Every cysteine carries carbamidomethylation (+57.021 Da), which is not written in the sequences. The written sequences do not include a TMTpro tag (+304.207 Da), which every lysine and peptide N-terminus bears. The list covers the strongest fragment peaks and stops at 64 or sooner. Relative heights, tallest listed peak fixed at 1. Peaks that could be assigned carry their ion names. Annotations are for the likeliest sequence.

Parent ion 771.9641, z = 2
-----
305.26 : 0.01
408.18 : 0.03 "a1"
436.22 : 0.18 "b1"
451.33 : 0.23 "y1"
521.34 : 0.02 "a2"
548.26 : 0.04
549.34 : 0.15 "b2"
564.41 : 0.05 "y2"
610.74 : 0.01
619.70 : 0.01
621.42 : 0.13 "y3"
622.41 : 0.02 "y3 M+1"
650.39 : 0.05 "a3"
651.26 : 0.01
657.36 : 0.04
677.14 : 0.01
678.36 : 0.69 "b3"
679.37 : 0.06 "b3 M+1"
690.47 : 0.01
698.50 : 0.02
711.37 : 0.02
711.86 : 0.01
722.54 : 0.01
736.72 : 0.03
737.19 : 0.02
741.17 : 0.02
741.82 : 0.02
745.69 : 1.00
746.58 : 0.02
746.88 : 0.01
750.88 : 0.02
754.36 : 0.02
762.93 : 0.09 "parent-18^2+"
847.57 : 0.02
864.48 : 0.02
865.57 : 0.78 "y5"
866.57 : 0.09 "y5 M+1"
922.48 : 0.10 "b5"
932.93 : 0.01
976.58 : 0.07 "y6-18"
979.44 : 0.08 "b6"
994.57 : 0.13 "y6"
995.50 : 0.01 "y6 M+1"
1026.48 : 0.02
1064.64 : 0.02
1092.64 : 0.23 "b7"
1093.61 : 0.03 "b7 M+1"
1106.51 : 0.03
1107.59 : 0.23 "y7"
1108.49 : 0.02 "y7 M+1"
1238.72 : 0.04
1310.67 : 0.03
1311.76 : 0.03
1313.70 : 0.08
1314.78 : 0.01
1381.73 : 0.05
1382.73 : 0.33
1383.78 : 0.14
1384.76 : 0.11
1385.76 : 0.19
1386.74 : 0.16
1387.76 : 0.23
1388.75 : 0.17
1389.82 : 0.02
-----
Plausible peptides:
1) MLEPFGIK (0.99)
Modified residues: only the fixed ones
Formula: C60[13C]14H121N11[15N]4O17S
Calculated mass: 1541.9137 Da
Matched intensity: 53%
Cleavages seen: 6 of 7
From protein: Acetolactate synthase small subunit (KY5_5672, A0A291QFX6)
Location: 139-146
Taxon: Streptomyces formicae
Measured neutral mass: 1541.914 Da

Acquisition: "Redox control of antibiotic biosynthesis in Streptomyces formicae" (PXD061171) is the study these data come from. Sampled organism(s): Streptomyces formicae. Proteins were proteolysed with trypsin. Fragmentation: CID; instrument: Orbitrap Eclipse. MS2 resolution: low (0.5 m/z tolerance).